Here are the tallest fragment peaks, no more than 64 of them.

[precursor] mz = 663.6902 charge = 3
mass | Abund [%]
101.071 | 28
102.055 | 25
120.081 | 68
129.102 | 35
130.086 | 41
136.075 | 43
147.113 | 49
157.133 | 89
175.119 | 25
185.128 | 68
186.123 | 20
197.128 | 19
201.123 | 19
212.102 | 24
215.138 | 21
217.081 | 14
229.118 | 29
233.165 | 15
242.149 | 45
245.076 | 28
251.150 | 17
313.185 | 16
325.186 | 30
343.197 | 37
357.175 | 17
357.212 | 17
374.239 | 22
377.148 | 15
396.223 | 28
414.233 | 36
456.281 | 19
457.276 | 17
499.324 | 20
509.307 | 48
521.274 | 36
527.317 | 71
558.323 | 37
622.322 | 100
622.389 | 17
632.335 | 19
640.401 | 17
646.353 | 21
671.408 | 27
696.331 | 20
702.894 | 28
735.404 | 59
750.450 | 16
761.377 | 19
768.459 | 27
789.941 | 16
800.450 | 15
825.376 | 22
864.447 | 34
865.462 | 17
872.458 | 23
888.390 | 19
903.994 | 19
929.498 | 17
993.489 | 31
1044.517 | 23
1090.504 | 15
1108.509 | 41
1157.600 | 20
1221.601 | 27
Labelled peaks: [(147.113, "y1 +K"), (374.239, "y3 +QV"), (521.274, "y4 +M(ox)"), (622.322, "y5 +T"), (735.404, "y6 +L"), (864.447, "y7 +E"), (993.489, "y8 +E"), (1108.509, "y9 +D"), (1221.601, "y10 +L"), (185.128, "b2 +IA"), (456.281, "b5 +IGT"), (527.317, "b6 +A"), (640.401, "b7 +I"), (768.459, "b8 +Q"), (129.102, "y1-H2O"), (130.086, "y1-NH3"), (357.212, "y3-NH3"), (457.276, "y4-CH4SO"), (558.323, "y5-CH4SO"), (671.408, "y6-CH4SO"), (800.450, "y7-CH4SO"), (1044.517, "y9-CH4SO"), (1090.504, "y9-H2O"), (1157.600, "y10-CH4SO"), (509.307, "b6-H2O"), (622.389, "b7-H2O"), (750.450, "b8-H2O"), (157.133, "a2"), (499.324, "a6"), (197.128, "int LT-H2O"), (201.123, "int LD-CO"), (215.138, "int LT"), (217.081, "int DE-CO"), (229.118, "int LD"), (242.149, "int IQ"), (245.076, "int DE"), (313.185, "int AIQ"), (343.197, "int AIGT"), (357.175, "int QLD"), (377.148, "int TM(ox)Q"), (414.233, "int TAIQ"), (101.071, "immonium Q"), (102.055, "immonium E")]
Suggested sequence: IAIGTAIQLDEELTM(ox)QVK
Chance of being right: 99%
Elemental formula: C86H149N21O30S
Precursor mass error: -0.6 ppm
Matched intensity: 73%
Order not shown by the fragments: I1-A2, I3-T5, Q16-V17

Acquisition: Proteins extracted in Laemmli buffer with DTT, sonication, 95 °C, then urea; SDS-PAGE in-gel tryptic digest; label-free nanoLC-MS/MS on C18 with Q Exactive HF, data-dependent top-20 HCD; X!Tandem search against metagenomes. Conditions of this sample: organism: microbial mat metagenome (Epsilon- and Gammaproteobacteria); material: filamentous microbial biofilm; setting: shallow-water marine gas vent, about 3 m depth; extract: total protein, Laemmli buffer and urea, in-gel trypsin digest; method: label-free nanoLC-MS/MS, C18, Q Exactive HF, data-dependent acquisition. Digestion protease: trypsin.